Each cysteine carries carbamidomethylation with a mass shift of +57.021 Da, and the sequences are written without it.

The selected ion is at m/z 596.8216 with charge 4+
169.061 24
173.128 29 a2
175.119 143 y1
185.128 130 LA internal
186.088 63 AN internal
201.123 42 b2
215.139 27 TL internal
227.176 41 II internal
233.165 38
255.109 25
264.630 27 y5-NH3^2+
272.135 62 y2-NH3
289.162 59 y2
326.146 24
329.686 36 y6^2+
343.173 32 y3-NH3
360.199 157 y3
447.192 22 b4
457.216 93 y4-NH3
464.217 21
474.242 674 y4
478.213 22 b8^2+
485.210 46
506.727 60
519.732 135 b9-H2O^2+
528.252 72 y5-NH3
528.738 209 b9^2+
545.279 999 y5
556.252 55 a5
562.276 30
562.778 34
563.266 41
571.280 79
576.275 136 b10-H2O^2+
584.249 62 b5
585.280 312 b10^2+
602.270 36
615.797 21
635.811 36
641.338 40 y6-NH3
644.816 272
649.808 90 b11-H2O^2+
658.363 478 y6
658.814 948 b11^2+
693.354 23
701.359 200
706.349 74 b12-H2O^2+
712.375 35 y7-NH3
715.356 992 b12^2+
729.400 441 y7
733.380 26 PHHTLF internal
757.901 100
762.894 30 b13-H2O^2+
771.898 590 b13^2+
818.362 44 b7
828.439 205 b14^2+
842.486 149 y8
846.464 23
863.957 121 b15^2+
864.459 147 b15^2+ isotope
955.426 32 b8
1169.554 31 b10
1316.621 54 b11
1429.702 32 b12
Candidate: ISMDHPHHTLFIILALANANR [confident, 99%]
Mods: none; Elemental formula: C107H170N32O28S; Calculated monoisotopic mass: 2383.2583 Da; Error: -0.4 ppm; Bond coverage: 17 of 20; From protein: Serine-protein kinase ATM (ATM, Q13315); Protein's organism: Homo sapiens; Observed mass: 2383.257 Da

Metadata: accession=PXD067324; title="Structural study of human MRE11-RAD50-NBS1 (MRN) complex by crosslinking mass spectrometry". The sample analysed here came from Homo sapiens. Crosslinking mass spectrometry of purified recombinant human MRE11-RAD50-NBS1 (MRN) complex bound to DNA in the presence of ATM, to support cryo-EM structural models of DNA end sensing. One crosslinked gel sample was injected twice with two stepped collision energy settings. Experimental condition: material: purified recombinant MRN complex with ATM and DNA; strain: Expi293F (expression host); treatment: BS3 crosslinking with 80 bp dsDNA, ATP and ATM; extract: in-gel trypsin digest. The peptides result from digestion with trypsin. Acquired on Orbitrap Exploris 480. These are deconvoluted peaks, so an ion of higher charge, the precursor included, can appear at its 1+ m/z.